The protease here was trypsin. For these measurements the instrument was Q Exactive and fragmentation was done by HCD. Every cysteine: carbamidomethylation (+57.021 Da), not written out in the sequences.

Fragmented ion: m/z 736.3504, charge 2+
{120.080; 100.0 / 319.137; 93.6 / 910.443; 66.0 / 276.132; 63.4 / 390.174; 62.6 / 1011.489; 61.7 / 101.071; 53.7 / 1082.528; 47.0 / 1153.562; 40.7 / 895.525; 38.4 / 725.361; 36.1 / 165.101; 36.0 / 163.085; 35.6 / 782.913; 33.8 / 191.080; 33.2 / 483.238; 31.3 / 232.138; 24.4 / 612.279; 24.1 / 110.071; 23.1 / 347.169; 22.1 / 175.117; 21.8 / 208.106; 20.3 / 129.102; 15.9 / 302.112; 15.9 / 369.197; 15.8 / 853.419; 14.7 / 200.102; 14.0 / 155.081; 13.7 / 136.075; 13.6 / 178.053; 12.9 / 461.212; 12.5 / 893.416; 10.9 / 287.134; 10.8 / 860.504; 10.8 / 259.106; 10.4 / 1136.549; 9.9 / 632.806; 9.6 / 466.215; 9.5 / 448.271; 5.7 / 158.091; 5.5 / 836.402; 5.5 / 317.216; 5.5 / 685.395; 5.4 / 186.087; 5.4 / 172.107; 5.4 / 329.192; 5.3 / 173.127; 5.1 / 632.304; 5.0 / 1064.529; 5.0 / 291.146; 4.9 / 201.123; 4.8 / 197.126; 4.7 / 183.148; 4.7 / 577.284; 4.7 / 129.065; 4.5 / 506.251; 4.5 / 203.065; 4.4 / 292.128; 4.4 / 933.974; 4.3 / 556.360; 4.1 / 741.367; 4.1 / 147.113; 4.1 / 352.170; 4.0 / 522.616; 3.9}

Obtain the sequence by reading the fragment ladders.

Precursor m/z 736.3504, charge 2+, neutral mass 1470.686 Da.

The y series goes from the C-terminus, and its starting value is water plus a proton (19.018):
y1 175.117: +156.099 = R
y2 232.138: +57.021 = G
y3 369.197: +137.059 = H
y4 483.238: +114.041 = N
y5 612.279: +129.041 = E
y6 725.361: +113.082 = L/I
y7 853.419: +128.058 = Q
y8 910.443: +57.024 = G
y9 1011.489: +101.046 = T
y10 1082.528: +71.039 = A
y11 1153.562: +71.034 = A
From the last y ion to the whole peptide (MH+): 318.13 = a stretch that the mass alone does not identify

b series, reading in from the N-terminus, initial value a proton (1.007):
b1 191.080: +190.073 = F with the terminal +43.01
b2 319.137: +128.057 = Q
b3 390.174: +71.037 = A
b4 461.212: +71.038 = A

Result: (+43.01)-FQAATGQLENHGR, 1470.696 Da (calculated). The steps do not tell L from I, so the letters chosen there are not shown by the ladders.

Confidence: probable, 90%
What each peak is: 101.071 immonium Q; 110.071 immonium H; 120.080 immonium F; 158.091 y1-NH3; 163.085 a1; 172.107 QA-CO internal; 175.117 y1; 186.087 GQ internal; 191.080 b1; 200.102 QA internal; 232.138 y2; 287.134 TGQ internal; 291.146 a2; 302.112 b2-NH3; 319.137 b2; 352.170 y3-NH3; 369.197 y3; 390.174 b3; 461.212 b4; 466.215 y4-NH3; 483.238 y4; 506.251 y9++; 577.284 y11++; 612.279 y5; 632.304 y12-H2O++; 725.361 y6; 853.419 y7; 893.416 y8-NH3; 910.443 y8; 1011.489 y9; 1082.528 y10; 1153.562 y11